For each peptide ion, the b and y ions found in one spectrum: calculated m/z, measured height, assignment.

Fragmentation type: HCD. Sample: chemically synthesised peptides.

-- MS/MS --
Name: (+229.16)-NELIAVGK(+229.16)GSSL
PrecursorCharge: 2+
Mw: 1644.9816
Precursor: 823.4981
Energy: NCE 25
m/e	relative abundance	Annotation
473.26	100.00	b2
586.34	100.00	b3
699.42	100.00	b4
757.95	100.00	b11²⁺
777.47	100.00	y6
869.53	100.00	b6
947.57	100.00	y8
642.41	50.00	b8²⁺
714.43	50.00	b10²⁺
770.46	50.00	b5
876.54	50.00	y7
1060.66	50.00	y9

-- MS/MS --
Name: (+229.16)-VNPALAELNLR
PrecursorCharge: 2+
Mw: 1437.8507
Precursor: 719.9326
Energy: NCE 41
m/e	relative abundance	Annotation
443.28	100.00	b2
329.24	97.02	b1
175.12	87.99	y1
611.37	73.00	b4
996.58	66.99	y9
515.33	60.01	y4
724.46	46.00	b5
1110.63	45.00	y10
924.54	37.99	b7
795.49	33.01	b6
715.41	22.00	y6
288.20	18.99	y2
828.49	18.99	y7
540.33	13.00	b3
402.25	12.00	y3
899.53	12.00	y8
644.37	11.00	y5
1037.62	6.00	b8
1151.66	5.00	b9

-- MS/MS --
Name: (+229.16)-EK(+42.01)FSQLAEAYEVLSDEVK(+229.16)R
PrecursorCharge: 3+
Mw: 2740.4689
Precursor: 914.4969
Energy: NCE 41
m/e	relative abundance	Annotation
891.48	100.00	b5
529.32	75.00	b2
676.39	62.01	b3
502.78	50.00	b6²⁺
1075.60	46.00	b7
380.75	41.99	y4²⁺
359.21	39.99	b1
175.12	37.99	y1
763.42	37.01	b4
760.49	34.01	y4
1004.56	33.01	b6
962.55	31.01	y6
382.21	18.99	b4²⁺
1174.70	18.99	y8
538.32	18.01	y7²⁺
1204.64	18.01	b8
446.24	17.00	b5²⁺
587.85	12.00	y8²⁺
631.45	12.00	y3
1303.74	11.00	y9
1466.81	10.00	y10
316.23	9.00	y3²⁺
733.91	9.00	y10²⁺
769.42	9.00	y11²⁺
875.51	9.00	y5
1275.68	9.00	b9
338.70	8.00	b3²⁺
1537.84	8.00	y11
602.82	7.00	b8²⁺
481.78	6.00	y6²⁺
532.38	6.00	y2
652.37	6.00	y9²⁺
890.47	6.00	b13²⁺
1438.74	5.00	b10
1666.88	5.00	y12
266.69	4.00	y2²⁺
438.26	4.00	y5²⁺
265.16	3.00	b2²⁺

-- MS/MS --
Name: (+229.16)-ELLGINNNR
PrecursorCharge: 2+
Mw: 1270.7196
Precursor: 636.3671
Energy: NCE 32
m/e	relative abundance	Annotation
642.40	100.00	b4
913.52	68.02	y8
359.21	66.99	b1
472.30	58.98	b2
585.38	58.01	b3
687.35	56.98	y6
755.49	54.98	b5
800.44	47.00	y7
175.12	32.01	y1
869.53	29.00	b6
1097.62	24.00	b8
983.57	16.00	b7
517.25	12.00	y4
630.33	9.00	y5
289.16	8.00	y2
403.20	6.00	y3

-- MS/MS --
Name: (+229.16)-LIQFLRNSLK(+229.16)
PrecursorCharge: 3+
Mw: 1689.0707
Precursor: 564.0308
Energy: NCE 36
m/e	relative abundance	Annotation
731.47	100.00	b4
584.40	66.02	b3
690.43	60.01	y4
376.28	58.98	y1
674.42	58.98	y9²⁺
343.25	39.99	b1
576.39	35.01	y3
489.36	34.01	y2
500.83	33.01	b6²⁺
456.34	32.01	b2
617.88	21.00	y8²⁺
844.55	18.99	b5
601.37	13.00	b8²⁺
657.91	11.00	b9²⁺
553.85	10.00	y7²⁺
557.85	10.00	b7²⁺
480.31	8.00	y6²⁺
423.77	6.00	y5²⁺
959.62	2.00	y6
1000.65	2.00	b6
1106.69	2.00	y7
1314.81	2.00	b9
245.18	1.00	y2²⁺
1201.73	1.00	b8
1234.75	1.00	y8

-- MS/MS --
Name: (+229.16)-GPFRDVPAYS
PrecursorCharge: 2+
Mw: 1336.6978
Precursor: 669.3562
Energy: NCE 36
m/e	relative abundance	Annotation
401.72	100.00	b5²⁺
535.30	56.01	b8²⁺
616.83	43.99	b9²⁺
499.78	27.00	b7²⁺
269.11	23.00	y2
437.20	21.00	y4
451.26	18.99	b6²⁺
802.44	18.99	b5
1069.60	14.00	b8
287.19	13.00	b1
1051.52	10.00	y9
901.51	9.00	b6
531.31	7.00	b3
536.27	5.00	y5
340.15	2.00	y3
106.05	1.00	y1